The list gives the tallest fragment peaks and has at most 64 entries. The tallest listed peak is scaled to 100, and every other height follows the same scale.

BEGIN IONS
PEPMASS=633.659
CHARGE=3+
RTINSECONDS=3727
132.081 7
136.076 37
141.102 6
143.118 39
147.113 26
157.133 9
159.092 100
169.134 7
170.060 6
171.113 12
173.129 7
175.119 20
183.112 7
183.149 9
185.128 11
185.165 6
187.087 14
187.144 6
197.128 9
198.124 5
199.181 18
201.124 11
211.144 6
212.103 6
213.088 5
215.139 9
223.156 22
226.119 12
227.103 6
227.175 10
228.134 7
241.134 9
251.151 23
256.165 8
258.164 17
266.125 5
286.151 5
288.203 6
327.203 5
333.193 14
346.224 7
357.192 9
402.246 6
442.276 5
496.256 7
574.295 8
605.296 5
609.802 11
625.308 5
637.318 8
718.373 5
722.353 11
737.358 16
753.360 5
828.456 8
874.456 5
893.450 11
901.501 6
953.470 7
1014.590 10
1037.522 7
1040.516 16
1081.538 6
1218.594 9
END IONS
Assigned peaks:
| m/z | ion |
|---|---|
| 147.11 | y1 +K |
| 333.19 | y2 +W |
| 496.26 | y3 +Y |
| 625.31 | y4 +E |
| 753.36 | y5 +Q |
| 953.47 | y7 +SI |
| 1081.54 | y8 +Q |
| 1218.59 | y9 +H |
| 609.80 | y9^2 |
| 722.35 | y11^2 +PQ |
| 171.11 | b2 +GL |
| 357.19 | b3 +W |
| 143.12 | a2 |
| 169.13 | int(VP-CO) |
| 173.13 | int(SI-CO) |
| 183.11 | int(SI-H2O) |
| 197.13 | int(VP) |
| 198.12 | int(PQ-CO) |
| 201.12 | int(SI) |
| 226.12 | int(PQ) |
| 266.13 | int(QH) |
| 136.08 | immonium Y |
| 159.09 | immonium W |
Candidate sequences:
1. GLWVPQHQSIQEYWK 0.99
Formula: C90H127N23O23
Share of listed intensity explained: 49%
Protein: Calcium uptake protein 2, mitochondrial (MICU2, Q8IYU8)
Taxon: Homo sapiens
Precursor neutral mass: 1897.955 Da
Order not shown by the fragments: G1-L2, P5-Q6, S9-I10

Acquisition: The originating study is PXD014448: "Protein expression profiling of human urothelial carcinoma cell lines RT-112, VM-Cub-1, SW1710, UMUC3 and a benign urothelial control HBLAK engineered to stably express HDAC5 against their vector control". Biological source: Homo sapiens. Cells lysed in urea/thiourea/CHAPS buffer, proteins stacked in acrylamide gel, in-gel trypsin digestion; label-free LC-MS on Ultimate 3000 RSLC with 2 h gradient and Q Exactive Plus, data-dependent top10; MaxQuant LFQ. Experimental condition: strain: UM-UC-3; material: cultured cells; genotype: empty vector control; health: urothelial carcinoma; medium: DMEM GlutaMAX with 10% fetal calf serum. Digestion was done with trypsin. Fragmentation method: HCD.